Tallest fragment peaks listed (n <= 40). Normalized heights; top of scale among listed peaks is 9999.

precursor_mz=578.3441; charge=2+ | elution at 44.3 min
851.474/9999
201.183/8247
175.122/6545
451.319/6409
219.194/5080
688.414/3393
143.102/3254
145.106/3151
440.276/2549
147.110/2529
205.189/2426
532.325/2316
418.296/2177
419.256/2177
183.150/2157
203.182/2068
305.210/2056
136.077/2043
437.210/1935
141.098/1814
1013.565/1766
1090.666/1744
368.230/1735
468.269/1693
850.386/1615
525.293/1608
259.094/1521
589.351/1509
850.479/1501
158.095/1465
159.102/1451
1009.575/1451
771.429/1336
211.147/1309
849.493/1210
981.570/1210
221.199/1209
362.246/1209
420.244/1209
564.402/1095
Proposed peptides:
1. [+304.2054]-YGVFPLR (prob. 95%)
Modifications: an iTRAQ 8-plex tag on the N-terminus
Chemical formula: C49[13C]7H86N13[15N]O12
Theoretical neutral mass: 1154.6755 Da
Share of listed intensity explained: 29%
Residues the ladder does not order: P5-L6
Identified fragments: y1+ = 175.122; y6+ = 688.414; a1+ = 440.276; y4+ = 532.325; tag ion = 305.210; immonium Y = 136.077; y3-NH3+ = 368.230; b1+ = 468.269; b2+ = 525.293; b5-H2O+ = 850.479; y1-NH3+ = 158.095; b4+ = 771.429; b6+ = 981.570

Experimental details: The sample comes from Homo sapiens. The proteins were cleaved with trypsin. MS/MS acquired on TripleTOF 5600.